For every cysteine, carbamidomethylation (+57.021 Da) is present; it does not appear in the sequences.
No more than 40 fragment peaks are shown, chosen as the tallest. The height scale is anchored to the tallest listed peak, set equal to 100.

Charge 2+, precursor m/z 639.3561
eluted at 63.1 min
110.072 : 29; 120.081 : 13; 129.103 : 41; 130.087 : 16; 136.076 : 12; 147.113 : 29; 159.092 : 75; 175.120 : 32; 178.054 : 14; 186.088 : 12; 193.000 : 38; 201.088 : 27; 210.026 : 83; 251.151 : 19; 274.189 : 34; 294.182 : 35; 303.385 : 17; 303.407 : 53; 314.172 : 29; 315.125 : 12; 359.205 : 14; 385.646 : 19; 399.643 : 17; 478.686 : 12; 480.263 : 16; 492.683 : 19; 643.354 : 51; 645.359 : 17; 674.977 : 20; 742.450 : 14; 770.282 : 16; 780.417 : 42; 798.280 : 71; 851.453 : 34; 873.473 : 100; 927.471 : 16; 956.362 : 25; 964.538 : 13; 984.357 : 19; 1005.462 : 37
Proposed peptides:
  AEILAHGGAVPSR | 99%
Mods: none
Calculated monoisotopic mass: 1276.6888 Da
Backbone bonds with an ion: 7 of 12
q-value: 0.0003
Source protein: SD07787p (Mipep, Q8T8Q1)
Location: 648-660
Observed mass: 1276.698 Da
Residues the ladder does not order: A1-E2, G7-V10, P11-S12
Peak annotations:
* 643.354 = y7
* 780.417 = y8
* 851.453 = y9
* 175.120 = y1
* 110.072 = immonium H
* 314.172 = b3
* 201.088 = b2
* 359.205 = y3
* 964.538 = y10
* 186.088 = internal-GGA

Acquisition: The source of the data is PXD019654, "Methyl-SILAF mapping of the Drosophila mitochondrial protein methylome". Origin (species): Drosophila melanogaster. The protease used was trypsin. The spectra were recorded with HCD fragmentation.